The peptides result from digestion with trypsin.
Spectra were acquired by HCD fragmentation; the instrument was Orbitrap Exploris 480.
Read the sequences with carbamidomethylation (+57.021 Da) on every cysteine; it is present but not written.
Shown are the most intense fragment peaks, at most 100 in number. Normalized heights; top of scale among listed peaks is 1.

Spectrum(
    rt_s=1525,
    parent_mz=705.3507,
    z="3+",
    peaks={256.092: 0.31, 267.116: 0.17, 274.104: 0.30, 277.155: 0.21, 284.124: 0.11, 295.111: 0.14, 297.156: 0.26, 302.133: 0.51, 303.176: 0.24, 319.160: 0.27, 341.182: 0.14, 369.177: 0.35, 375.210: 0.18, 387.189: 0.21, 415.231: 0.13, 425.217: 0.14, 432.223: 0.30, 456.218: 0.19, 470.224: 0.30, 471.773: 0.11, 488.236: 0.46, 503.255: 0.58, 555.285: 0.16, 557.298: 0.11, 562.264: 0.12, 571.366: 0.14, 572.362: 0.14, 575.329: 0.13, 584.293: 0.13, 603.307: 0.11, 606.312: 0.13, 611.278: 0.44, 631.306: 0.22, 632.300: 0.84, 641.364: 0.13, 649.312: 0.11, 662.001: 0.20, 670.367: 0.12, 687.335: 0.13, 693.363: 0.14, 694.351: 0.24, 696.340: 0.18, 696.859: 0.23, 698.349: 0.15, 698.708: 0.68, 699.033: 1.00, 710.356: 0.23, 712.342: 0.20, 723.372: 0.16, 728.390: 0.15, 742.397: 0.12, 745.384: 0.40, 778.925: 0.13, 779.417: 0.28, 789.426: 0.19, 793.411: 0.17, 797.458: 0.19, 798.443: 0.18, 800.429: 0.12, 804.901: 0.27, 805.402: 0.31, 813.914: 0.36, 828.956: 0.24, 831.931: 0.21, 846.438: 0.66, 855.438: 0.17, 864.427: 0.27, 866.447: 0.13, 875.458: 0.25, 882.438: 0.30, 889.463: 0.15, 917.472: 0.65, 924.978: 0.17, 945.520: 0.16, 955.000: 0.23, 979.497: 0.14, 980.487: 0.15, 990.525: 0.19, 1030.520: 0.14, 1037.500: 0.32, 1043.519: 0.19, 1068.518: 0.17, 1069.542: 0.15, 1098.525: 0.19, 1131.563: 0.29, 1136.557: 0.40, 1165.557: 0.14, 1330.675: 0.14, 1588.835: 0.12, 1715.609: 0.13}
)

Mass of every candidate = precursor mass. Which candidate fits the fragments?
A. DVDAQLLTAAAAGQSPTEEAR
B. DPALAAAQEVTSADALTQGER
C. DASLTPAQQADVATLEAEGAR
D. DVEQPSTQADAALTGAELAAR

C - DASLTPAQQADVATLEAEGAR. Matching b and y ions: 2 for A, 1 for B, 15 for C and 0 for D.

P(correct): 99%
Fragment assignments: 256.092 (b3-H2O), 274.104 (b3), 297.156 (internal PAQ), 303.176 (y3), 369.177 (b4-H2O), 387.189 (b4), 425.217 (internal PAQQ), 432.223 (y4), 470.224 (b5-H2O), 488.236 (b5), 503.255 (y5), 611.278 (internal PAQQAD), 632.300 (y6), 745.384 (y7), 804.901 (y16-H2O++), 805.402 (y16-NH3++), 813.914 (y16++), 846.438 (y8), 855.438 (y17-H2O++), 864.427 (y17++), 917.472 (y9), 1098.525 (b11), 1131.563 (y11), 1330.675 (y13)